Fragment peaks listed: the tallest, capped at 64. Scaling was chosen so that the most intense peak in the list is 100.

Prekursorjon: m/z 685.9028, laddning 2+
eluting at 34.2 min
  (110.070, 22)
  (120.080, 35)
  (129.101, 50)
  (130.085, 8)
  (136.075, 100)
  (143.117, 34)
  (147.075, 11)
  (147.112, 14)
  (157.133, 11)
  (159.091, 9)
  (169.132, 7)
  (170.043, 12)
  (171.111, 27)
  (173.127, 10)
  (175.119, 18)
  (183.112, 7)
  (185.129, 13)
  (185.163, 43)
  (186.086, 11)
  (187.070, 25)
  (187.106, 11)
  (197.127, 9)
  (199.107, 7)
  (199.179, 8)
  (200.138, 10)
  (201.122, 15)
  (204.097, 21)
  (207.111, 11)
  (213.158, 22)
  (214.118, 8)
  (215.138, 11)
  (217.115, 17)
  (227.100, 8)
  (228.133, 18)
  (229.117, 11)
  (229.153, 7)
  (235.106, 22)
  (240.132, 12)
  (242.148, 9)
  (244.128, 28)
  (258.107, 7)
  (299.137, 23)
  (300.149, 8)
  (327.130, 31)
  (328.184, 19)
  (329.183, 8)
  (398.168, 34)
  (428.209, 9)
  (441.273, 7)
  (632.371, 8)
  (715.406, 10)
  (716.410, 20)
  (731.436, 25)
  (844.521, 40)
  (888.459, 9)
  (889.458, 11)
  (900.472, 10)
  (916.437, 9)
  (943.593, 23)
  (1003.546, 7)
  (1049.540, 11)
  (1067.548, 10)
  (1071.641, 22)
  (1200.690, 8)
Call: GLEGAVIVDTIKR (high)
Mods: none | Chemical formula: C60H107N17O19 | Monoisotopic mass: 1369.7929 Da | Intensity explained: 20% | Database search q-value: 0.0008 | Measured neutral mass: 1369.791 Da
Assigned peaks: 844.52 -> y7, 143.12 -> a2, 171.11 -> b2, 731.44 -> y6, 943.59 -> y8, 1071.64 -> y10, 175.12 -> y1, 428.21 -> b5, 632.37 -> y5, 1200.69 -> y11, 300.15 -> b3

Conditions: Sample details: organism: human gut metagenome; material: feces (ex vivo cultured gut microbiota). Proteins were cut into peptides with trypsin. Mass spectrometer: Orbitrap Exploris 480. Fragmentation method: HCD.